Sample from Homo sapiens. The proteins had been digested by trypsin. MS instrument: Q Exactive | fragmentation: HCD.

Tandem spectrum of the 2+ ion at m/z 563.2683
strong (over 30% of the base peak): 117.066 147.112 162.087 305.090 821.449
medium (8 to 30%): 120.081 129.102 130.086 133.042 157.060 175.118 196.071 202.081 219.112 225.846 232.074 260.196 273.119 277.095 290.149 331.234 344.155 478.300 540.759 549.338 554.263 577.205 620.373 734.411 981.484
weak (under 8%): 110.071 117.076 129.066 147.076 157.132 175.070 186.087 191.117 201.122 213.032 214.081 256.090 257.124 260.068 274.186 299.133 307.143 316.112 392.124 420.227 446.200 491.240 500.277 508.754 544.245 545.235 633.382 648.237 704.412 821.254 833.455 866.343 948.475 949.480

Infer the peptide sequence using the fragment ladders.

The precursor's neutral mass is 1124.522 Da, given m/z 563.2683 and charge 2+.

Take water plus a proton (19.018) as the start and read the y series from the C-terminus:
y1 147.112: +128.094 = K
y2 260.196: +113.084 = L/I
y3 331.234: +71.038 = A
y4 478.300: +147.066 = F
y5 549.338: +71.038 = A
y6 620.373: +71.035 = A
y7 734.411: +114.038 = N
y8 821.449: +87.038 = S
y9 981.484: +160.035 = C(+57.02)
The whole peptide (MH+) lies 144.05 above the last y ion, matching S with the terminal +57.02

The b ions, taken from the N-terminus, build up from a proton (1.007):
b? 305.090: +304.083 = an open gap
b? 392.124: +87.034 = S
b? 577.205: +185.081 = maybe A + N, or G + Q; order not shown
b? 648.237: +71.032 = A
b? 866.343: +218.106 = maybe A + F; order not shown
MH+ - H2O - last b ion: 241.18 = maybe K + L/I; order not shown

Result: [Carbamidomethyl]-SC[Carbamidomethyl]SNAAFALK, 1124.528 Da (calculated). Caveat: nothing in these steps tells L from I.

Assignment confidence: probable
Annotated peaks: {"117.066": "a1", "120.081": "F immonium", "129.102": "y1-H2O", "130.086": "y1-NH3", "133.042": "C(cam) immonium", "147.112": "y1", "186.087": "internal-NA", "191.117": "internal-AF-CO", "202.081": "internal-SN", "219.112": "internal-AF", "257.124": "internal-NAA", "260.196": "y2", "273.119": "internal-SNA", "277.095": "a2", "290.149": "internal-AAF", "305.090": "b2", "331.234": "y3", "344.155": "internal-SNAA", "392.124": "b3", "478.300": "y4", "491.240": "y9++", "549.338": "y5", "554.263": "precursor-H2O++", "577.205": "b5", "620.373": "y6", "648.237": "b6", "734.411": "y7", "821.449": "y8", "866.343": "b8", "981.484": "y9"}